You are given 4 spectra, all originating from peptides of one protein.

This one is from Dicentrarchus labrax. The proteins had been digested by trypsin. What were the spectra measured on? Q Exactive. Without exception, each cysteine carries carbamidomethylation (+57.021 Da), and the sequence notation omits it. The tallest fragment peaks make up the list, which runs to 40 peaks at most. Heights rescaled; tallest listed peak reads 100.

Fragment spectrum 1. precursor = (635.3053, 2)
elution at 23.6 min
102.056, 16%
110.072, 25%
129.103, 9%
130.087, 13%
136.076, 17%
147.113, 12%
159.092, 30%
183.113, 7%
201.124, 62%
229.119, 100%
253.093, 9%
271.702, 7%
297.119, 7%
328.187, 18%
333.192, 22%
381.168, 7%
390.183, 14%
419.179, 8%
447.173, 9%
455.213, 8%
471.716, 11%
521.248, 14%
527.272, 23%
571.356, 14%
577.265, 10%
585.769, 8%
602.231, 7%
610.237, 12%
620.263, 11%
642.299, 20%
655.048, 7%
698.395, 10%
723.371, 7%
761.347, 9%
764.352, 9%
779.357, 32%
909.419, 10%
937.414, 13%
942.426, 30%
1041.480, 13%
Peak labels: 102.056 imm. E | 110.072 imm. H | 129.103 y(1)-H2O+ | 130.087 y(1)-NH3+ | 136.076 imm. Y | 147.113 y(1)+ | 159.092 imm. W | 201.124 a(2)+ | 229.119 b(2)+ | 253.093 int(HD) | 328.187 b(3)+ | 333.192 y(2)+ | 381.168 int(GHW) | 390.183 y(6)++ | 447.173 int(HDGH) | 471.716 y(7)++ | 521.248 y(8)++ | 527.272 y(4)+ | 585.769 y(9)++ | 642.299 y(5)+ | 761.347 y(6)-H2O+ | 779.357 y(6)+ | 909.419 a(8)+ | 937.414 b(8)+ | 942.426 y(7)+ | 1041.480 y(8)+
Top candidate: VEVYHDGHWK (confidence 99%)

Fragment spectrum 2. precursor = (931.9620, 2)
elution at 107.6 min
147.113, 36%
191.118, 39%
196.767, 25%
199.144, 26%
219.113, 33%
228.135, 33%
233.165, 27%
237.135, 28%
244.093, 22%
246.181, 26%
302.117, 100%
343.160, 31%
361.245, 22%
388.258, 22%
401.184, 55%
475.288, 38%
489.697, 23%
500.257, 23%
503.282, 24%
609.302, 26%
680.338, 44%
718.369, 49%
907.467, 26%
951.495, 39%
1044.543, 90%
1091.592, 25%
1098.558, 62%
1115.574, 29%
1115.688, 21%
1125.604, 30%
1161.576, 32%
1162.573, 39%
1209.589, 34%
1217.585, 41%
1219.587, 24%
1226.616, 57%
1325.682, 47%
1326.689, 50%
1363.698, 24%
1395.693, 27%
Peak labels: 147.113 y(1)+ | 191.118 a(2)+ | 219.113 b(2)+ | 361.245 y(3)+ | 475.288 y(5)+ | 951.495 y(9)+ | 1098.558 y(10)+ | 1209.589 y(11)-NH3+ | 1226.616 y(11)+ | 1325.682 y(12)+ | 1326.689 y(12)+ iso1
Top candidate: FASTMVQFNNTFGGTIK (confidence 99%)

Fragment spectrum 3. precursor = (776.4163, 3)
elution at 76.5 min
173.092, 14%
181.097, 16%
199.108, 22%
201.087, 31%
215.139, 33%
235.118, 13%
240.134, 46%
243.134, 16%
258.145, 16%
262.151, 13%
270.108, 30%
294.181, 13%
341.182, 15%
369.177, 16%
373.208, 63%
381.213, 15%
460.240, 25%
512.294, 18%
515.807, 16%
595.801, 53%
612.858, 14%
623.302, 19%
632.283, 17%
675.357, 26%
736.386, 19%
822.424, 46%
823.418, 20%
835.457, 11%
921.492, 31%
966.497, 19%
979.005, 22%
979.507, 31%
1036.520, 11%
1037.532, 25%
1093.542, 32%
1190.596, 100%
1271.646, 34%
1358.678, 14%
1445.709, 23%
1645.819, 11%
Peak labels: 215.139 a(2)+ | 243.134 b(2)+ | 258.145 y(2)-H2O+ | 373.208 y(3)+ | 460.240 y(4)+ | 623.302 y(5)+ | 736.386 y(6)+ | 823.418 y(15)++ | 835.457 y(7)+ | 966.497 y(8)+ | 979.005 y(18)++ | 979.507 y(18)++ iso1 | 1037.532 y(9)+ | 1271.646 y(11)+ | 1358.678 y(12)+ | 1445.709 y(13)+ | 1645.819 y(15)+
Top candidate: LEKPTISLSSPHAMVIYSPEK (confidence 99%)

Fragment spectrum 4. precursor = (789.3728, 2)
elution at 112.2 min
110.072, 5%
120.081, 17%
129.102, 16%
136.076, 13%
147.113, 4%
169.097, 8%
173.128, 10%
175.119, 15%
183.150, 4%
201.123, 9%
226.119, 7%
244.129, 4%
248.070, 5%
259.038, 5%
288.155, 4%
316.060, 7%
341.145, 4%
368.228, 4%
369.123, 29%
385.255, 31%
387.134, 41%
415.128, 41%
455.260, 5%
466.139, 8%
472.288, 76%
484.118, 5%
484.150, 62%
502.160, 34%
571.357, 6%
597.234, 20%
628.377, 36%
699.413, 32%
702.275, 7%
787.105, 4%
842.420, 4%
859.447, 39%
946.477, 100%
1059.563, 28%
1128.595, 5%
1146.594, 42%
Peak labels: 173.128 int(SL-CO) | 175.119 y(1)+ | 201.123 int(SL) | 226.119 int(GVS-H2O) | 244.129 int(GVS) | 248.070 a(2)+ | 288.155 int(SLS) | 368.228 y(3)-NH3+ | 385.255 y(3)+ | 455.260 y(4)-NH3+ | 472.288 y(4)+ | 571.357 y(5)+ | 628.377 y(6)+ | 699.413 y(7)+ | 842.420 y(8)-NH3+ | 859.447 y(8)+ | 946.477 y(9)+ | 1059.563 y(10)+ | 1146.594 y(11)+
Top candidate: CDGVSLSCAGVSPLR (confidence 99%)

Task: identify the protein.
Soluble scavenger receptor cysteine-rich domain-containing protein SSC5D (LOC127367859, A0A8C4EB76).

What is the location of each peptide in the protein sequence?
VEVYHDGHWK (150-159), CDGVSLSCAGVSPLR (424-438), LEKPTISLSSPHAMVIYSPEK (1046-1066), FASTMVQFNNTFGGTIK (1189-1205).

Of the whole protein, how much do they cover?
The protein has 1270 residues and they cover 63 of them (5%).